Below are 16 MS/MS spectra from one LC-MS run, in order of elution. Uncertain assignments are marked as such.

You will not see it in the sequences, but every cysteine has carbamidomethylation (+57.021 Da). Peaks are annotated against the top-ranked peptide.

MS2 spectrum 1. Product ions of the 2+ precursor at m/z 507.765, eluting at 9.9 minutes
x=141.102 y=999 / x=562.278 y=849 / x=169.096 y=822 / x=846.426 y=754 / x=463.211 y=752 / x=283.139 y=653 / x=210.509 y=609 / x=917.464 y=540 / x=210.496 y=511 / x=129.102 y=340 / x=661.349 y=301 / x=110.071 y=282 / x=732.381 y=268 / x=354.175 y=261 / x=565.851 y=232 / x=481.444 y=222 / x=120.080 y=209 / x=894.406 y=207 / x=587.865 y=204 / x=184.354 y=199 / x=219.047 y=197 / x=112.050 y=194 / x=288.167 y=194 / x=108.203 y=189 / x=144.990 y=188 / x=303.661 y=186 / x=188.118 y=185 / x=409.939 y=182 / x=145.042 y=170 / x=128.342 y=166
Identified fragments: 463.21 (y5) | 562.28 (y6) | 661.35 (y7) | 732.38 (y8) | 846.43 (y9) | 917.46 (y10) | 169.10 (b2) | 283.14 (b3) | 354.18 (b4) | 129.10 (y1-H2O) | 141.10 (a2)
ID: PANAVVGGSDK
Posterior probability: 99%
Monoisotopic mass: 1013.5142 Da
Matched intensity: 59%
Neutral mass: 1013.515 Da

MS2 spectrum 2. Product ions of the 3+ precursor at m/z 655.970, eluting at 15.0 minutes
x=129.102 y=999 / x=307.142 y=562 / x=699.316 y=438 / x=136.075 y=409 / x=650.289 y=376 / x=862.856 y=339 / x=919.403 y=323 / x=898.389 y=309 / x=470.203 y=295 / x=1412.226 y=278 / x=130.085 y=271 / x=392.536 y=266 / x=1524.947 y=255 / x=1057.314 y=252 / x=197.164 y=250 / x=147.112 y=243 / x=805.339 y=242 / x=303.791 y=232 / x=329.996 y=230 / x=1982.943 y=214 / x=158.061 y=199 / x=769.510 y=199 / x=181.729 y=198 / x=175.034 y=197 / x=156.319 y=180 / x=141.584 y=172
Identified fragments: 147.11 (y1) | 307.14 (y2) | 470.20 (y3) | 898.39 (y7) | 805.34 (y14²⁺) | 862.86 (y15²⁺) | 919.40 (y16²⁺) | 699.32 (b13²⁺) | 129.10 (y1-H2O) | 130.09 (y1-NH3) | 650.29 (precursor-NH3³⁺) | 136.08 (Imm-Y)
ID: KLDSTNANSHEGE(me)VYCK
Posterior probability: 45%
Other candidates: KLDSTNANSHE(me)GEVYCK 45%
The peaks do not settle the modification site.
Neutral mass: 1964.888 Da

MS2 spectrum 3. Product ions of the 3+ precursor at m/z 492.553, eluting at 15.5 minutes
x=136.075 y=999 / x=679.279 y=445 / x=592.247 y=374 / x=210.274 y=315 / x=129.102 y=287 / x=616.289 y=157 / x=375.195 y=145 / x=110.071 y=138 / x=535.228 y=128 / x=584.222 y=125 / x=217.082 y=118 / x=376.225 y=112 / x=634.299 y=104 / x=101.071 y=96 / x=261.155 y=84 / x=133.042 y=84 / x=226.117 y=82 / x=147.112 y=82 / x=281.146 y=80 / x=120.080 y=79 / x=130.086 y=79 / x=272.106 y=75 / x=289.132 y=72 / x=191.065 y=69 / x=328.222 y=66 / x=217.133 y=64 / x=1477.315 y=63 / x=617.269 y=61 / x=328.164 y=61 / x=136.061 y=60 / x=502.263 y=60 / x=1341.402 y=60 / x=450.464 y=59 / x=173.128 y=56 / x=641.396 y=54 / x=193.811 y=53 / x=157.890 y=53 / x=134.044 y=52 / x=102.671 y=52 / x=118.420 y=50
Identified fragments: 147.11 (y1) | 261.16 (y2) | 375.20 (y4) | 535.23 (y5) | 592.25 (y6) | 679.28 (y7) | 289.13 (b2) | 634.30 (b5) | 129.10 (y1-H2O) | 130.09 (y1-NH3) | 272.11 (b2-NH3) | 616.29 (b5-H2O) | 617.27 (b5-NH3) | 133.04 (a1) | 120.08 (Imm-F) | 136.08 (Imm-Y)
ID: CKPFTYSGCGGNK
Posterior probability: 99%
Monoisotopic mass: 1474.6333 Da
Matched intensity: 62%
Neutral mass: 1474.637 Da

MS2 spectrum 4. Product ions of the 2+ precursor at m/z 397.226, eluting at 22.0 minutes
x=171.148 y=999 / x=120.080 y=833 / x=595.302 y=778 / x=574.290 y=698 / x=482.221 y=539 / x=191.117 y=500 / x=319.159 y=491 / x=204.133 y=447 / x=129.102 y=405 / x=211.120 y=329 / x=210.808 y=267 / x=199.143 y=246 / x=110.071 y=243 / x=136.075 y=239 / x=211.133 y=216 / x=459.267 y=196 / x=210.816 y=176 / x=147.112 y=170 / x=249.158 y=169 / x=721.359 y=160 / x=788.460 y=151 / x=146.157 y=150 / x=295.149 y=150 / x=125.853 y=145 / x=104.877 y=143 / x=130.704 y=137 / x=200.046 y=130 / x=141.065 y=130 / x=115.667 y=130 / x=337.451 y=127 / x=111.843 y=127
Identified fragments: 147.11 (y1) | 204.13 (y2) | 319.16 (y3) | 482.22 (y4) | 595.30 (y5) | 199.14 (b2) | 129.10 (y1-H2O) | 171.15 (a2) | 136.08 (Imm-Y)
ID: VVLYDGK
Posterior probability: 99%
Monoisotopic mass: 792.4382 Da
Matched intensity: 45%
Neutral mass: 792.437 Da

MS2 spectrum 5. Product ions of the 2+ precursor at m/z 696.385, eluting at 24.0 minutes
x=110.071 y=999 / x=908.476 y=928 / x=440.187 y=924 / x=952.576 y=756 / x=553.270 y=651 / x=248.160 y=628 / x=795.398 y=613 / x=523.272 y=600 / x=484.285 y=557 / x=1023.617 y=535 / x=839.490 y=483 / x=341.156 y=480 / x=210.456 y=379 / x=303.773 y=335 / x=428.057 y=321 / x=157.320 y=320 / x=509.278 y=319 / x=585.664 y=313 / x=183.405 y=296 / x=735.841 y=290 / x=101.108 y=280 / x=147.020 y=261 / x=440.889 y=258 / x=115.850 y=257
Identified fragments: 248.16 (y2) | 484.29 (y4) | 839.49 (y7) | 952.58 (y8) | 1023.62 (y9) | 440.19 (b5) | 553.27 (b6) | 795.40 (b8) | 908.48 (b9) | 523.27 (b10²⁺) | 101.11 (Imm-K) | 110.07 (Imm-H)
ID: SSGHAILEIHVTK
Posterior probability: 99%
Monoisotopic mass: 1390.7569 Da
Matched intensity: 68%
Neutral mass: 1390.755 Da

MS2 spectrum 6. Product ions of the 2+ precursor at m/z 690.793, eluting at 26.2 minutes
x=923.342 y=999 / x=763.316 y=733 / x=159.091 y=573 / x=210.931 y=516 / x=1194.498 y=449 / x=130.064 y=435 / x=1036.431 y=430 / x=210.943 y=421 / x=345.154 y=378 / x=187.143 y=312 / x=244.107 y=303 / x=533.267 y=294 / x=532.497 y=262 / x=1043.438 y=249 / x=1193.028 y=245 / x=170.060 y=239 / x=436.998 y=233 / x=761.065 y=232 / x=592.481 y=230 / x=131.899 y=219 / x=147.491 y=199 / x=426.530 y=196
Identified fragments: 533.27 (y5) | 763.32 (y7) | 923.34 (y8) | 1036.43 (y9) | 1194.50 (y11) | 244.11 (b2) | 345.15 (b3) | 159.09 (Imm-W)
ID: WGTICN(deam)DGNSQK
Posterior probability: 90%
Monoisotopic mass: 1379.5776 Da
Matched intensity: 51%
Neutral mass: 1379.571 Da

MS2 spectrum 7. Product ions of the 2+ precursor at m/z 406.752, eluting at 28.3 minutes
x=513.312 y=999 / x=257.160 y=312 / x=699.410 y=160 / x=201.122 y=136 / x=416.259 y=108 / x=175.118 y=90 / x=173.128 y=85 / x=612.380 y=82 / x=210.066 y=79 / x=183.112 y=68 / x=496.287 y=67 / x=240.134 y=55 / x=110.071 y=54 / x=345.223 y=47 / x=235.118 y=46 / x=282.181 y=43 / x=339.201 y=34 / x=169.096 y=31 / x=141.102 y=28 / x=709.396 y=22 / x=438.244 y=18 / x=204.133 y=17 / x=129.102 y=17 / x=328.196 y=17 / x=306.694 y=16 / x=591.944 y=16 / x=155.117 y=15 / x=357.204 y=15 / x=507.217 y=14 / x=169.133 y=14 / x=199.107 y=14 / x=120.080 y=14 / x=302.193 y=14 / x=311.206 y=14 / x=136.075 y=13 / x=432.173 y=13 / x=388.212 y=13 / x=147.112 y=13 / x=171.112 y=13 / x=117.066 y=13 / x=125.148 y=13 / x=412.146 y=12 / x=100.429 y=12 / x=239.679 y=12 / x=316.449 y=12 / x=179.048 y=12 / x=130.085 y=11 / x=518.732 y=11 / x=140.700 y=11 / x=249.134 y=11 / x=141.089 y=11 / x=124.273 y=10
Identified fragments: 345.22 (y3) | 416.26 (y4) | 513.31 (y5) | 257.16 (y5²⁺) | 612.38 (y6) | 306.69 (y6²⁺) | 699.41 (y7) | 201.12 (b2) | 328.20 (y3-NH3) | 496.29 (y5-NH3) | 183.11 (b2-H2O) | 282.18 (b3-H2O) | 173.13 (a2) | 141.10 (internal PA-CO) | 169.10 (internal PA)
ID: LSVPAGVR(me)
Posterior probability: 30%
Neutral mass: 811.489 Da

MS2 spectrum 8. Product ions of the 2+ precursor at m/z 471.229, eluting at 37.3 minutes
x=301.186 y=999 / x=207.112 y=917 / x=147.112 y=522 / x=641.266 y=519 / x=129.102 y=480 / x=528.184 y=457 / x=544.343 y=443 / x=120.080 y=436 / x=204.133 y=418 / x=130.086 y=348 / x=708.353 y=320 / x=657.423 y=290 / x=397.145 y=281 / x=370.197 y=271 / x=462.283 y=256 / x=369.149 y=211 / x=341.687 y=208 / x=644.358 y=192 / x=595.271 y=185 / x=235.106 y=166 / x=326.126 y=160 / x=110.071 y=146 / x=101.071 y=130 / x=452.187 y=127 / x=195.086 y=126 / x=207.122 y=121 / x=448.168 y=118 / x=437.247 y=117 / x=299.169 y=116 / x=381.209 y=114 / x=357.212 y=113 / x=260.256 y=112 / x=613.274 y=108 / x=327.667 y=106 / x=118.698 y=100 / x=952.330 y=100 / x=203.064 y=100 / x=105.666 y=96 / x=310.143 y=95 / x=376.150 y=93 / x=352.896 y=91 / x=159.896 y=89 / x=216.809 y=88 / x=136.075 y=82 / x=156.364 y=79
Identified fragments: 147.11 (y1) | 204.13 (y2) | 301.19 (y3) | 341.69 (y6²⁺) | 370.20 (y7²⁺) | 203.06 (b2) | 397.15 (b4) | 528.18 (b5) | 641.27 (b6) | 129.10 (y1-H2O) | 130.09 (y1-NH3) | 369.15 (a4) | 613.27 (a6) | 195.09 (internal GH) | 326.13 (internal GHM) | 110.07 (Imm-H)
ID: SDGHMIPGK
Posterior probability: 99%
Monoisotopic mass: 940.4437 Da
Matched intensity: 50%
Neutral mass: 940.443 Da

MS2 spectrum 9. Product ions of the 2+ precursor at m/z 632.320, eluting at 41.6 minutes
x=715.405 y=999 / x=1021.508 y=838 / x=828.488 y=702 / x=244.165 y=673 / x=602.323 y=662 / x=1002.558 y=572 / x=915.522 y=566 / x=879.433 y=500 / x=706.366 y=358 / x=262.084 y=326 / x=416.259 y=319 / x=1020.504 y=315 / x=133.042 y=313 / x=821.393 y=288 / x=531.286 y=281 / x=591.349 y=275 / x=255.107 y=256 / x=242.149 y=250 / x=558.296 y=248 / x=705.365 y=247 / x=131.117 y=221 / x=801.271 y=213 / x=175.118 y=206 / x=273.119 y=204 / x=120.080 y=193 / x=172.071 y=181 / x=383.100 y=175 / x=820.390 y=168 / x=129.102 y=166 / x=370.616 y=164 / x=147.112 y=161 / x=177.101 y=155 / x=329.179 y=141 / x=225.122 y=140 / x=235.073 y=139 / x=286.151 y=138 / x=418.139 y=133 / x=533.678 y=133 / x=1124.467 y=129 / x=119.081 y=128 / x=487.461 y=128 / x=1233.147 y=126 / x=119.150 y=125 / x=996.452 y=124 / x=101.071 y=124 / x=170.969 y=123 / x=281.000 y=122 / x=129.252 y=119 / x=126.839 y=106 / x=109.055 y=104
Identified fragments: 175.12 (y1) | 416.26 (y3) | 531.29 (y4) | 602.32 (y5) | 715.41 (y6) | 828.49 (y7) | 915.52 (y8) | 1002.56 (y9) | 262.08 (b3) | 286.15 (y2-NH3) | 418.14 (b5-H2O) | 101.07 (Imm-Q)
ID: GGM(ox)SSIIAN(deam)LQR
Posterior probability: 98%
Monoisotopic mass: 1262.6289 Da
Matched intensity: 37%
Neutral mass: 1262.625 Da

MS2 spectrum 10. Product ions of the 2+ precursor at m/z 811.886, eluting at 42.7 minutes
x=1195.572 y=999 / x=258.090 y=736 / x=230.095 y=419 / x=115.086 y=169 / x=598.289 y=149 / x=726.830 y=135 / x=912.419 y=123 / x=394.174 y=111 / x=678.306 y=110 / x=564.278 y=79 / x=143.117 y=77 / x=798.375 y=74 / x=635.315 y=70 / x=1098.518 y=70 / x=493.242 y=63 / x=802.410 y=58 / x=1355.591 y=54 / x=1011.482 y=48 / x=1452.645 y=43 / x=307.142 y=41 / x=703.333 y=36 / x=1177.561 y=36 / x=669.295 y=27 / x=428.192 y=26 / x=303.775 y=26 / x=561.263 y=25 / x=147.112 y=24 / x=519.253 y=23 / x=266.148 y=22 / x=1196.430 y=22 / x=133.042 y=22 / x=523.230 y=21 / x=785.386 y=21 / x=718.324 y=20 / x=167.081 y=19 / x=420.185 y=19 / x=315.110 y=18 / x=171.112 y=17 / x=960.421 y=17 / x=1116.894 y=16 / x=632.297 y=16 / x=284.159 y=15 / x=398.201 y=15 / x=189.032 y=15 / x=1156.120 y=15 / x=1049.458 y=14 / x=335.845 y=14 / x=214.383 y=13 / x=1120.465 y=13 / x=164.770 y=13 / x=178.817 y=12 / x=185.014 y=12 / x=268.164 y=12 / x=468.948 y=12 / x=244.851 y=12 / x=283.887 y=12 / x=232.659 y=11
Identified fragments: 147.11 (y1) | 307.14 (y2) | 564.28 (y5) | 635.32 (y6) | 798.38 (y7) | 912.42 (y8) | 1011.48 (y9) | 1098.52 (y10) | 1195.57 (y11) | 598.29 (y11²⁺) | 1355.59 (y12) | 678.31 (y12²⁺) | 1452.65 (y13) | 726.83 (y13²⁺) | 171.11 (b2) | 268.16 (b3) | 428.19 (b4) | 1177.56 (y11-H2O) | 669.30 (y12-H2O²⁺) | 143.12 (a2) | 230.10 (internal PC-CO) | 258.09 (internal PC) | 266.15 (internal PSV-H2O) | 284.16 (internal PSV) | 398.20 (internal PSVN) | 561.26 (internal PSVNY) | 632.30 (internal PSVNYA) | 133.04 (Imm-C(cam))
ID: GLPCPSVNYAGVTCK
Posterior probability: 99%
Monoisotopic mass: 1621.7592 Da
Matched intensity: 81%
Neutral mass: 1621.757 Da

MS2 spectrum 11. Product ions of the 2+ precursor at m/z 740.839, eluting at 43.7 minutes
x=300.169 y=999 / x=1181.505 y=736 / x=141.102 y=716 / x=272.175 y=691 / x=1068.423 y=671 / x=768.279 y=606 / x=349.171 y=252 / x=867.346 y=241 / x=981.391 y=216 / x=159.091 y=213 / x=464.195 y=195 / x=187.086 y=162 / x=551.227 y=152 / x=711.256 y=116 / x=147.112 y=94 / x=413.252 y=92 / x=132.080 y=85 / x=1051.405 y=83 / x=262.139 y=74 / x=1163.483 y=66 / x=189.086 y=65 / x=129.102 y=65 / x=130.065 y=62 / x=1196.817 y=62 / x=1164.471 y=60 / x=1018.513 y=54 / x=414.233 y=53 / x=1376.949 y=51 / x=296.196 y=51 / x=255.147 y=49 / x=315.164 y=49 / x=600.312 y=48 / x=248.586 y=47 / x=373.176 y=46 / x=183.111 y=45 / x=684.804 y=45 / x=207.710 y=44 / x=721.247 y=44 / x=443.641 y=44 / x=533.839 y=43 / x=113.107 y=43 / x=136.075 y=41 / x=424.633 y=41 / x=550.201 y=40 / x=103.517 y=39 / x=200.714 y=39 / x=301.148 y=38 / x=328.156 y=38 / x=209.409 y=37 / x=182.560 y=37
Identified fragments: 147.11 (y1) | 262.14 (y2) | 349.17 (y3) | 464.20 (y4) | 551.23 (y5) | 711.26 (y6) | 768.28 (y7) | 867.35 (y8) | 981.39 (y9) | 1068.42 (y10) | 1181.51 (y11) | 300.17 (b2) | 413.25 (b3) | 129.10 (y1-H2O) | 1051.41 (y10-NH3) | 1164.47 (y11-NH3) | 272.18 (a2) | 301.15 (internal SNV) | 315.16 (internal LSN) | 414.23 (internal LSNV) | 159.09 (Imm-W)
ID: IWLSNVGCSN(deam)SDK
Posterior probability: 99%
Monoisotopic mass: 1479.6664 Da
Matched intensity: 72%
Neutral mass: 1479.663 Da

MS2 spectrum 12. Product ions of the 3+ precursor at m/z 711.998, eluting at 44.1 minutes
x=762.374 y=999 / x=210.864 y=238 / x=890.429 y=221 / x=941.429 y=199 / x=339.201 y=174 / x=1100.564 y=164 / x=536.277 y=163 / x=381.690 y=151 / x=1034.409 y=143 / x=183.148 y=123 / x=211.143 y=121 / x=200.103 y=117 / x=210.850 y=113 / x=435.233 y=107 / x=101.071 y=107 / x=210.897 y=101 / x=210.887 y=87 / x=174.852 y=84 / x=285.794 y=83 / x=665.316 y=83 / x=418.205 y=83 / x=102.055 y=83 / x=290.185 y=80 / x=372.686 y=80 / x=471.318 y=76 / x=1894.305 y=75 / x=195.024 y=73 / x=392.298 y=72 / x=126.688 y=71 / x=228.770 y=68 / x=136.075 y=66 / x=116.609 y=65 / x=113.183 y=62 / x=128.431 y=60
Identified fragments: 435.23 (y3) | 536.28 (y4) | 665.32 (y5) | 762.37 (y6) | 381.69 (y6²⁺) | 890.43 (y7) | 1100.56 (y9) | 200.10 (b2) | 1034.41 (b10) | 418.21 (y3-NH3) | 372.69 (y6-H2O²⁺) | 183.15 (internal PL-CO) | 211.14 (internal PL) | 339.20 (internal PLQ) | 101.07 (Imm-Q) | 102.06 (Imm-E) | 136.08 (Imm-Y)
ID: AQGNDGFTNEPLQPETPYR
Posterior probability: 90%
Monoisotopic mass: 2132.9763 Da
Matched intensity: 65%
Neutral mass: 2132.972 Da

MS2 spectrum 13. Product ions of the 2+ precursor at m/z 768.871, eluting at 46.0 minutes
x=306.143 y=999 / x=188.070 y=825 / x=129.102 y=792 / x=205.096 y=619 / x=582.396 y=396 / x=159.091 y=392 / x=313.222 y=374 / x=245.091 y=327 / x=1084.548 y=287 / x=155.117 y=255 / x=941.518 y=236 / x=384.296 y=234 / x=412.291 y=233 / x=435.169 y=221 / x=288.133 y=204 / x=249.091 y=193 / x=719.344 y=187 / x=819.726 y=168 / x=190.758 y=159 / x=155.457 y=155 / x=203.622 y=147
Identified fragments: 205.10 (y1) | 306.14 (y2) | 313.22 (b3) | 412.29 (b4) | 582.40 (b6) | 288.13 (y2-H2O) | 435.17 (y3-H2O) | 384.30 (a4) | 249.09 (internal M(ox)T) | 159.09 (Imm-W)
ID: KIAVGIDNESGM(ox)TW
Posterior probability: 90%
Monoisotopic mass: 1535.7290 Da
Matched intensity: 52%
Neutral mass: 1535.727 Da

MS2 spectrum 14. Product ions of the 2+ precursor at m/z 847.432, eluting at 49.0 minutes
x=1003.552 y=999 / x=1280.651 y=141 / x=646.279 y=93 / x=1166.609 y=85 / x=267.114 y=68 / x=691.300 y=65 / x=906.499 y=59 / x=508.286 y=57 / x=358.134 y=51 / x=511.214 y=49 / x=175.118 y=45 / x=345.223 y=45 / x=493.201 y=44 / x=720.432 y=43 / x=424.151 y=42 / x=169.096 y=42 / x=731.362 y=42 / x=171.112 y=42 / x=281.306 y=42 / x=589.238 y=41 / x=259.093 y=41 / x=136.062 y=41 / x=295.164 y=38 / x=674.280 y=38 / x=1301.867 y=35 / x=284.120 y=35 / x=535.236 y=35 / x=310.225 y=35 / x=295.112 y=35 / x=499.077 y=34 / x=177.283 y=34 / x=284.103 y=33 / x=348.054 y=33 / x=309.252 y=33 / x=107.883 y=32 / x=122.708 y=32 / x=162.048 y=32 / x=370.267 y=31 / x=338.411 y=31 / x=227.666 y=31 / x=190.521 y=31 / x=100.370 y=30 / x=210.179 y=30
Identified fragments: 175.12 (y1) | 345.22 (y3) | 508.29 (y4) | 720.43 (y6) | 906.50 (y8) | 1003.55 (y9) | 1166.61 (y10) | 1280.65 (y11) | 171.11 (b2) | 691.30 (b7) | 511.21 (b6-NH3) | 674.28 (b7-NH3) | 284.12 (internal PGE) | 358.13 (internal GGEN)
ID: VAGGENYPGEVLYVAR
Posterior probability: 99%
Monoisotopic mass: 1692.8471 Da
Matched intensity: 61%
Neutral mass: 1692.849 Da

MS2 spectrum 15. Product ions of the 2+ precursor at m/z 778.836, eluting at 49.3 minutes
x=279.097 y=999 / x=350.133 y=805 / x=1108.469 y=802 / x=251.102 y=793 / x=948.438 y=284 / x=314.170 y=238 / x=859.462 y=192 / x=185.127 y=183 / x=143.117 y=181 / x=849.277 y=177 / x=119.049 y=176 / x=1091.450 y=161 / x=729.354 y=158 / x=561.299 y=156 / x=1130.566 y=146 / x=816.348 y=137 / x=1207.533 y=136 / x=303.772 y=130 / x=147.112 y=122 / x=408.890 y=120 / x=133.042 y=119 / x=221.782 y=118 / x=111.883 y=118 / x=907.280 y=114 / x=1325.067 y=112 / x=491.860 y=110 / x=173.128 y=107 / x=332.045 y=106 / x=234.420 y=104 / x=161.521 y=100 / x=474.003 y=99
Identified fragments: -
ID: unidentified
Neutral mass: 1555.657 Da

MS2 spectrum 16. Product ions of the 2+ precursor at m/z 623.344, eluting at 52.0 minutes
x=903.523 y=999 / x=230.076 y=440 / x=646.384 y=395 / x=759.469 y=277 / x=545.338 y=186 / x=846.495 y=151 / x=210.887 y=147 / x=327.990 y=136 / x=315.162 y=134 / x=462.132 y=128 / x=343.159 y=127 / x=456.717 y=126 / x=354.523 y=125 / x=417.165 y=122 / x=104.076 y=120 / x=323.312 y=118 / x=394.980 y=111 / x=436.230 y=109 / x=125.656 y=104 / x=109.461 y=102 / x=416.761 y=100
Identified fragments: 545.34 (y5) | 646.38 (y6) | 759.47 (y7) | 846.50 (y8) | 903.52 (y9) | 230.08 (b2) | 343.16 (b3) | 315.16 (a3)
ID: NDLGSITGISVR(me)
Posterior probability: 85%
Monoisotopic mass: 1244.6725 Da
Matched intensity: 64%
Neutral mass: 1244.673 Da

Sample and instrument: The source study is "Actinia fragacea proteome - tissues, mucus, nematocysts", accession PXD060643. The material is from Actinia fragacea. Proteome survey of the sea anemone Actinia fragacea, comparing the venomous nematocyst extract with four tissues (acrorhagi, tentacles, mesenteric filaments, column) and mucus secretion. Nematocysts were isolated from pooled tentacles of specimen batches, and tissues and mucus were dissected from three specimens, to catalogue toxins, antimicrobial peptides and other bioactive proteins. Digestion: trypsin. The instrument was Q Exactive HF.